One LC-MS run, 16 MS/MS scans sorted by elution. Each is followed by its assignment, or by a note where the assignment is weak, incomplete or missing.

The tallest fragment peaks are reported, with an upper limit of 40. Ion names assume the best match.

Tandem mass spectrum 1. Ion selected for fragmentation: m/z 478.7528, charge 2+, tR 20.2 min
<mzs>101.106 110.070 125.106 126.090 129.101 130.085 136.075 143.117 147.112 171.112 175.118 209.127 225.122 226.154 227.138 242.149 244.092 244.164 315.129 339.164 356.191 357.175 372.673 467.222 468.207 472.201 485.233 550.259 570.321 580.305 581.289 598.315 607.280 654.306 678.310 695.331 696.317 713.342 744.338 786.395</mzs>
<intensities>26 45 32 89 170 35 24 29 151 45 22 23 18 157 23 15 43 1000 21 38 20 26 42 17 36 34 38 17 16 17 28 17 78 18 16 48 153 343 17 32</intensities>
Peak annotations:
mz,ion
101.106,immonium K
129.101,y1-H2O
130.085,y1-NH3
143.117,a1
147.112,y1
171.112,b1
225.122,b2-NH3
226.154,y2-H2O
227.138,y2-NH3
242.149,b2
244.092,int NE
244.164,y2
315.129,int ANE
339.164,b3-NH3
356.191,b3
357.175,b6²⁺
467.222,b4-H2O
468.207,b4-NH3
472.201,int NELD
485.233,b4
570.321,a5
580.305,b5-H2O
581.289,b5-NH3
598.315,b5
695.331,b6-H2O
696.317,b6-NH3
713.342,b6
786.395,y7
Sequence: [Acetyl]-KANELDPK
Reliability: probable

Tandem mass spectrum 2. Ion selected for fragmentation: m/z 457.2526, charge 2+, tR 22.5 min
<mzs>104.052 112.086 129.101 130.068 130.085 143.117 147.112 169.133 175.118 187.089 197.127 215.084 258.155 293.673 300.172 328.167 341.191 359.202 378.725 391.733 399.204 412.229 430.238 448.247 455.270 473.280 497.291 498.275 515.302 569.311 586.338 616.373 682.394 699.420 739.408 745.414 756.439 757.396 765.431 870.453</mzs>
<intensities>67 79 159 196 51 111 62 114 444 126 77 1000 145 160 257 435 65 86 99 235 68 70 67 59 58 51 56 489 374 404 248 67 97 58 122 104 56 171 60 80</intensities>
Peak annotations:
mz,ion
104.052,immonium M
112.086,immonium R-NH3
130.068,a1
175.118,y1
187.089,a2
215.084,b2
258.155,y4²⁺
293.673,y5²⁺
300.172,a3
328.167,b3
341.191,int PSR
378.725,y7²⁺
399.204,b4
412.229,int APSR
448.247,prec-H2O²⁺
497.291,y4-H2O
498.275,y4-NH3
515.302,y4
569.311,y5-NH3
586.338,y5
682.394,y6-NH3
699.420,y6
756.439,y7
Sequence: [Delta:H(2)C(2)]-MGIAPSRR
Reliability: probable

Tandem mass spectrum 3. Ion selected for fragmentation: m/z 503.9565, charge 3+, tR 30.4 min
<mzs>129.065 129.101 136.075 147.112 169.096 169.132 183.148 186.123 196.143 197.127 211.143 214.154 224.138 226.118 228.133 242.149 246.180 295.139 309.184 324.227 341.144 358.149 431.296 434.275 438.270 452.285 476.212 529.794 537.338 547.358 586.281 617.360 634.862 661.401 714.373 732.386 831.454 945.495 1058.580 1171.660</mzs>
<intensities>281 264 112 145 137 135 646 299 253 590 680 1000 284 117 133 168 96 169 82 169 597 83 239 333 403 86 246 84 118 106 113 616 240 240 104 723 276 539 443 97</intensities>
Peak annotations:
mz,ion
129.101,y1-H2O
147.112,y1
183.148,int IP-CO
186.123,int GK
211.143,int IP
214.154,a2
224.138,b2-H2O
228.133,int IN
242.149,b2
246.180,y2
309.184,y6²⁺
324.227,int IPL
431.296,y4
434.275,b4-H2O
438.270,int PLIN
452.285,b4
529.794,y10²⁺
537.338,int PLINV
547.358,b5-H2O
617.360,y6
634.862,y12²⁺
661.401,b6-H2O
714.373,y7-H2O
732.386,y7
831.454,y8
945.495,y9
1058.580,y10
1171.660,y11
Sequence: QIPLINVN[Deamidated]GEGKVK
Reliability: confident

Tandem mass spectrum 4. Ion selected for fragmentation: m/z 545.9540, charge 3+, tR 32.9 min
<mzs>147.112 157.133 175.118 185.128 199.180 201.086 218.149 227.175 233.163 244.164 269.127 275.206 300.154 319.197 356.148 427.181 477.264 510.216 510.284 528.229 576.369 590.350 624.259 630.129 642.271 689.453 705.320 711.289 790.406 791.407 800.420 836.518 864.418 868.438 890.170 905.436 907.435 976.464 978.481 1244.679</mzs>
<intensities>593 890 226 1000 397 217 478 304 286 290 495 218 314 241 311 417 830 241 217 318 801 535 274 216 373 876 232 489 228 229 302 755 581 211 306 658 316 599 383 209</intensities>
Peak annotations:
mz,ion
147.112,y1
275.206,y2
427.181,b4
510.216,b5-H2O
528.229,b5
576.369,y5
624.259,b6-H2O
642.271,b6
689.453,y6
711.289,b7-H2O
836.518,y7
Sequence: [Delta:H(2)C(2)]-LGDDTNSAFISTLKK
Reliability: probable

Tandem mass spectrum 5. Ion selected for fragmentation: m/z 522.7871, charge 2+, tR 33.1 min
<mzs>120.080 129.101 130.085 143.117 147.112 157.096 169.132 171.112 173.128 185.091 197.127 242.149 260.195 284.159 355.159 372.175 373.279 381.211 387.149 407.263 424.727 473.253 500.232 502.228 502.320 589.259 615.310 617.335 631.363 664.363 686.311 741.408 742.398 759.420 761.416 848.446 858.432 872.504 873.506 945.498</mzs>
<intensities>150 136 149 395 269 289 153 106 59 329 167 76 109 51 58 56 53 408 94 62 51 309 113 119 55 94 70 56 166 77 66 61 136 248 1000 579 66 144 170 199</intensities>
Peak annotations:
mz,ion
120.080,immonium F
129.101,y1-H2O
130.085,y1-NH3
147.112,y1
157.096,int PS-CO
169.132,a2
185.091,int PS
197.127,b2
260.195,y2
284.159,b3
355.159,int PE[Methyl]N
381.211,b4
407.263,y3
424.727,y7²⁺
473.253,y8²⁺
502.228,int PE[Methyl]NF
615.310,int PE[Methyl]NFI
664.363,y5
686.311,int PSPE[Methyl]NF
761.416,y6
848.446,y7
945.498,y8
Sequence: VPSPE[Methyl]NFIK
Reliability: probable

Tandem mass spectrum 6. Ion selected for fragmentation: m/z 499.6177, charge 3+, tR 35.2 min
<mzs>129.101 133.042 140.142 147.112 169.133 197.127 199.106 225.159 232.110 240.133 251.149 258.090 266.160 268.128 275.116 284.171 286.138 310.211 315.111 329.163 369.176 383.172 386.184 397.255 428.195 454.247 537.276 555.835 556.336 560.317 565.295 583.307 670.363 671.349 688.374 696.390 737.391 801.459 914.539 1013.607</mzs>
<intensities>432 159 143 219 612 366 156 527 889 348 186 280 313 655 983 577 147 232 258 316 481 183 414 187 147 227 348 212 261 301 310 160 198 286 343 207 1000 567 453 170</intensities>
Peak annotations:
mz,ion
129.101,y1-H2O
147.112,y1
266.160,y2-H2O
268.128,b2-H2O
284.171,y2
286.138,b2
310.211,int PVL
369.176,b3-H2O
397.255,y3
555.835,y9²⁺
556.336,y9²⁺ 13C
560.317,y4
565.295,b5-H2O
583.307,b5
671.349,y5-NH3
688.374,y5
696.390,b6
801.459,y6
914.539,y7
1013.607,y8
Sequence: [Formyl]-EKTPVLLQYLHK
Reliability: likely
Other contenders: EK[Formyl]TPVLLQYLHK - unlikely
Same sequence; the site is what is uncertain.

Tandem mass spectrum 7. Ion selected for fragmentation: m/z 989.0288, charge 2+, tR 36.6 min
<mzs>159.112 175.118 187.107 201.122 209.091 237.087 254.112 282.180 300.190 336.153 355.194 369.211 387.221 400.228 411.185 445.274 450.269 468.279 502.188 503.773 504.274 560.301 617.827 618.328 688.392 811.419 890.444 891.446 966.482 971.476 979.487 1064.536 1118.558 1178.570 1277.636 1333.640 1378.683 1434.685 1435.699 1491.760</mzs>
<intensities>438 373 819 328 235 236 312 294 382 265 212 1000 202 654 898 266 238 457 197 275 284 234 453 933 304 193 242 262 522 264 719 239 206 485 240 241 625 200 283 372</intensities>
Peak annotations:
mz,ion
159.112,a2
187.107,b2
201.122,int IS
282.180,b3-H2O
300.190,b3
369.211,b4-H2O
387.221,b4
445.274,y4
468.279,b5-H2O
560.301,y5
688.392,y6
1064.536,y9
1178.570,y10
1277.636,y11
1378.683,y12
1491.760,y13
Sequence: SVISVITVNFNDKN[Deamidated]GLQK
Reliability: probable

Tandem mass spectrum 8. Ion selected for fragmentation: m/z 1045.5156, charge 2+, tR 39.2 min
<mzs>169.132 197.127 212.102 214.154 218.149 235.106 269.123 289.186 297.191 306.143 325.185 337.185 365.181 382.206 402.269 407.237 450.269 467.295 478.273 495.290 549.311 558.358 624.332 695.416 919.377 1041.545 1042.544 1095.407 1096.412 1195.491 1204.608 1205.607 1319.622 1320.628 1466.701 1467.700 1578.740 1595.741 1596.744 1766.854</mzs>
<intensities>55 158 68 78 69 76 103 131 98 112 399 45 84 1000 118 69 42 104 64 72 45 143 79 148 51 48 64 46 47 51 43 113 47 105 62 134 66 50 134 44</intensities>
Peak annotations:
mz,ion
169.132,a2
197.127,b2
218.149,y2
289.186,y3
297.191,a3
325.185,b3
365.181,b4-NH3
382.206,b4
402.269,y4
407.237,int HGVL
467.295,a5
495.290,b5
558.358,y6
624.332,b6
695.416,y7
1041.545,y10
1204.608,y11
1319.622,y12
1466.701,y13
1595.741,y14
Sequence: [Delta:H(2)C(2)]-IGQGIEFDYSC[Carbamidomethyl]VHGVLAAK
Reliability: probable

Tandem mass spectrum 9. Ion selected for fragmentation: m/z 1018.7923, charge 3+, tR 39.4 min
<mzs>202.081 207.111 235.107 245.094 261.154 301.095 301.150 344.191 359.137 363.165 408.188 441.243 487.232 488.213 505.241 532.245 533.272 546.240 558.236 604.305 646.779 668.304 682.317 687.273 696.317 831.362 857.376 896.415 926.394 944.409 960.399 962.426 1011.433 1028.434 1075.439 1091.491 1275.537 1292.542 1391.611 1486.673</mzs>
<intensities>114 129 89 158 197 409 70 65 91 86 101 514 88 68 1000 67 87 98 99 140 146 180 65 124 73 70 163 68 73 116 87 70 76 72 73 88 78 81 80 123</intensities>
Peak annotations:
mz,ion
202.081,int SN
207.111,int SF-CO
235.107,int SF
245.094,int PM[Oxidation]
261.154,y2
301.095,b2
301.150,int SNV
344.191,y3-CH4SO
359.137,int PM[Oxidation]N
363.165,int TFN
408.188,y3
441.243,y4-CH4SO
487.232,y4-H2O
488.213,y4-NH3
505.241,y4
546.240,b9²⁺
558.236,b4
604.305,y5-CH4SO
646.779,b11²⁺
668.304,y5
687.273,b5
696.317,b12²⁺
831.362,y6
857.376,b7
896.415,y7-CH4SO
926.394,b8-H2O
944.409,b8
960.399,y7
1011.433,y8-CH4SO
1075.439,y8
1091.491,b9
1275.537,b11-NH3
1292.542,b11
1391.611,b12
1486.673,b13-H2O
Sequence: M[Dioxidation]HKEEGLSFSNVITFNLDEYYPM[Oxidation]NK
Reliability: likely

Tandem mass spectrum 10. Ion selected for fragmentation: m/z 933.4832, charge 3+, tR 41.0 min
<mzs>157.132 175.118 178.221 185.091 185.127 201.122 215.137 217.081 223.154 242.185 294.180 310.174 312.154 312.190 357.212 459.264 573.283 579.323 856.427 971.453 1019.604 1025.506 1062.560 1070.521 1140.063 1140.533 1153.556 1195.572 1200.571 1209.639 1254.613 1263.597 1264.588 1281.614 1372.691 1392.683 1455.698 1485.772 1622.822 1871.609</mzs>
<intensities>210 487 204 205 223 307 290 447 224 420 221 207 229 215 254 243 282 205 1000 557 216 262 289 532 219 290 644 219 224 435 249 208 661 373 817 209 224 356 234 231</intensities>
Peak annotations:
mz,ion
175.118,y1
294.180,b5²⁺
312.190,int PIT
579.323,y5
1062.560,y9
1209.639,y10
1372.691,y11
1485.772,y12
1622.822,y13
Sequence: KTFPITLVC[Carbamidomethyl]DHIYFQQNIGSLFR isolated at M+1
Reliability: probable

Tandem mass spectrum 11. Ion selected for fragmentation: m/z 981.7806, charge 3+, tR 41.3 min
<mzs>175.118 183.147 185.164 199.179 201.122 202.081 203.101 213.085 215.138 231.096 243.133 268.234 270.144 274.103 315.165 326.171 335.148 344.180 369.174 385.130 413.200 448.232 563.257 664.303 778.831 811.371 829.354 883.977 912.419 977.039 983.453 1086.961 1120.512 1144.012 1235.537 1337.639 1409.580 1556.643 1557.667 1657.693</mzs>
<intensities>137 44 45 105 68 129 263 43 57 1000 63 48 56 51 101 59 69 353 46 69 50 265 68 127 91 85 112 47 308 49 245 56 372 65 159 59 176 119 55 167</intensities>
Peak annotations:
mz,ion
175.118,y1
201.122,int IS
202.081,int SN
203.101,a2
213.085,b2-H2O
215.138,int TI
231.096,b2
243.133,int EL
274.103,int DGT
315.165,int ISN
326.171,b3-H2O
335.148,y2
344.180,b3
448.232,y3
563.257,y4
664.303,y5
778.831,y12²⁺
811.371,y6
829.354,y13²⁺
912.419,y7
983.453,y8
1086.961,y18²⁺
1120.512,y9
1235.537,y10
1409.580,y11
1556.643,y12
1657.693,y13
Sequence: TELISNLEDGTITFC[Propionamide]DHATFTDLC[Carbamidomethyl]R
Reliability: likely

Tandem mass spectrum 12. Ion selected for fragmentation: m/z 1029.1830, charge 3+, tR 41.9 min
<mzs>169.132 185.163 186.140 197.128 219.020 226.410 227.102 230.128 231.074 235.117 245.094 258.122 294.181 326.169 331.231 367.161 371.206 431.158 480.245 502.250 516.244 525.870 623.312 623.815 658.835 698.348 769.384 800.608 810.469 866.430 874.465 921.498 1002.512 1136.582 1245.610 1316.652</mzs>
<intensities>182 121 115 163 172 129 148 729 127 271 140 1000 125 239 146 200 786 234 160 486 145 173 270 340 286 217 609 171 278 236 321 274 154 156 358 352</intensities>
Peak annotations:
mz,ion
169.132,int PV-CO
197.128,int PV
227.102,int PE
235.117,int PH
245.094,int PM[Oxidation]
258.122,b2-H2O
326.169,int PVE
331.231,y3
371.206,b3-H2O
431.158,int PM[Oxidation]AD
502.250,b9²⁺
623.312,b11²⁺
623.815,b11²⁺ 13C
658.835,b12²⁺
698.348,b6
769.384,b7
810.469,y8-CH4SO
866.430,b8
874.465,y8
1002.512,y9
1245.610,b11
1316.652,b12
Sequence: QFLPET[Dehydrated]APHLEAPVEVDLDQPM[Oxidation]ADILAK
Reliability: unlikely
Other contenders: QFLPE[Dehydrated]TAPHLEAPVEVDLDQPM[Oxidation]ADILAK - unlikely; QFLPETAPHLE[Dehydrated]APVEVDLDQPM[Oxidation]ADILAK - unlikely
Same sequence; the site is what is uncertain.

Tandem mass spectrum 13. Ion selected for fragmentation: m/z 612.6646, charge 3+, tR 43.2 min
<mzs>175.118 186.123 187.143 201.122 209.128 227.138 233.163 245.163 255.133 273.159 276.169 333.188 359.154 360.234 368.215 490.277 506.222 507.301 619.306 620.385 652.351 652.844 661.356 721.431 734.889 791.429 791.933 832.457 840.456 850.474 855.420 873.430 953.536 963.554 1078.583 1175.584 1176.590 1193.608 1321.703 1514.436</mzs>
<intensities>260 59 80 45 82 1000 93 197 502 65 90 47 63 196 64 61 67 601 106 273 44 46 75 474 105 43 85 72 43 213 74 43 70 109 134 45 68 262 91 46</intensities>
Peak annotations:
mz,ion
175.118,y1
186.123,int GK
227.138,a2
255.133,b2
276.169,int FK
333.188,int FGK
359.154,int KDD
360.234,y3
368.215,b3
490.277,y4-NH3
506.222,int FKDD
507.301,y4
620.385,y5
652.351,y11-H2O²⁺
652.844,y11-NH3²⁺
661.356,y11²⁺
721.431,y6
734.889,y12²⁺
791.429,y13²⁺
832.457,y7-H2O
850.474,y7
855.420,b7-H2O
873.430,b7
963.554,y8
1078.583,y9
1176.590,y10-NH3
1193.608,y10
1321.703,y11
Sequence: [Delta:H(2)C(2)]-EVIFKDDLETIFGKR
Reliability: probable

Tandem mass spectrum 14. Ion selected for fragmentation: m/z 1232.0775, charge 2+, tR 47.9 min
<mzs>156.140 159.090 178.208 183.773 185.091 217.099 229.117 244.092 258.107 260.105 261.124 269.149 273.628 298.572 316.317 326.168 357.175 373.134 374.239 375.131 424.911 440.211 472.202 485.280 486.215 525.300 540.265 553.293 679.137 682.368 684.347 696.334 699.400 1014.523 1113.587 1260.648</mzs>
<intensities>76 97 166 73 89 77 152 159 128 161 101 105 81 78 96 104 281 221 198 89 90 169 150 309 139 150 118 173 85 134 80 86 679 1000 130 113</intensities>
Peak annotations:
mz,ion
159.090,immonium W
185.091,int PS
229.117,b2
244.092,int DQ
258.107,int QE
260.105,int VC[Carbamidomethyl]
326.168,int PDL
357.175,b3
373.134,int DQE
374.239,y3
375.131,int C[Carbamidomethyl]VD
440.211,int PDLN
472.202,int DQEV
486.215,b4
553.293,int PDLNL
682.368,y6-NH3
699.400,y6
1014.523,y9
1113.587,y10
1260.648,y11
Sequence: IDQEVC[Carbamidomethyl]VDGWFVPSMPDLNLK isolated at M+1
Reliability: probable

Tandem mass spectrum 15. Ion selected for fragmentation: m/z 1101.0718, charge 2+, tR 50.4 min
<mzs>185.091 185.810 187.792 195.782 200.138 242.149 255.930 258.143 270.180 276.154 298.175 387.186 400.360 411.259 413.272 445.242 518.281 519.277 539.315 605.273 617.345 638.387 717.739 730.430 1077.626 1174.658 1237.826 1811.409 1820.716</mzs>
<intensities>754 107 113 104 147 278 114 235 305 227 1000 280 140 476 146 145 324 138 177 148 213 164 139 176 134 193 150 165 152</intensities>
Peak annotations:
mz,ion
185.091,b2
242.149,int LQ
258.143,y2-H2O
270.180,a3
276.154,y2
298.175,b3
387.186,y3-H2O
411.259,b4
413.272,int SIIV
445.242,int PFSI
518.281,y4
539.315,b5
617.345,y5
638.387,b6
730.430,y6
1174.658,y10
Sequence: [Delta:H(2)C(2)]-TGILQVNDC[Carbamidomethyl]PFSIIVLEEK
Reliability: probable

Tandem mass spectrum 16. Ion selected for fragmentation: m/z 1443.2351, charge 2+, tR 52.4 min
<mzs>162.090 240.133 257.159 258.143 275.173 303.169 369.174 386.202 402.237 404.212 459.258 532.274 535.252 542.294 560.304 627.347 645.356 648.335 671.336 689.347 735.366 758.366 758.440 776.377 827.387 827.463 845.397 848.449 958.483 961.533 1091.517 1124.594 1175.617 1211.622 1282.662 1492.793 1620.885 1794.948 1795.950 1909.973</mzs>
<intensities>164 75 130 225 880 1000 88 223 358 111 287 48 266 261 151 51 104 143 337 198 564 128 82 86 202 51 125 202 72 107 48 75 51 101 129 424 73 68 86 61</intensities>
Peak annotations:
mz,ion
257.159,y2-H2O
258.143,y2-NH3
303.169,b2
386.202,y3-H2O
402.237,b3
404.212,y3
459.258,b4
532.274,int PIASY
535.252,y4
542.294,b5-H2O
560.304,b5
645.356,int PIASYL
648.335,y5
671.336,b6-H2O
689.347,b6
735.366,y6
758.366,b7-H2O
776.377,b7
845.397,b8-H2O
848.449,y7
958.483,b9-H2O
961.533,y8
1091.517,b10
1124.594,y9
1211.622,y10
1282.662,y11
1492.793,y13
1620.885,y14
1794.948,y16
1795.950,y16 13C
1909.973,y17
Sequence: [Delta:H(2)C(2)]-IYVGTESSIDSSKPIASYLISLMEQK
Reliability: probable

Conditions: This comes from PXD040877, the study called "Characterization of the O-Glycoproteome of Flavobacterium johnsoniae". Sample from Flavobacterium johnsoniae UW101. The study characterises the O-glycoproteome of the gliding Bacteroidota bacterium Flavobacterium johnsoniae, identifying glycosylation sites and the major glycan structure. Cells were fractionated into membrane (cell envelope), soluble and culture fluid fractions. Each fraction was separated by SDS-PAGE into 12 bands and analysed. Digest: trypsin. Measurements were performed with Orbitrap Fusion Lumos as the instrument.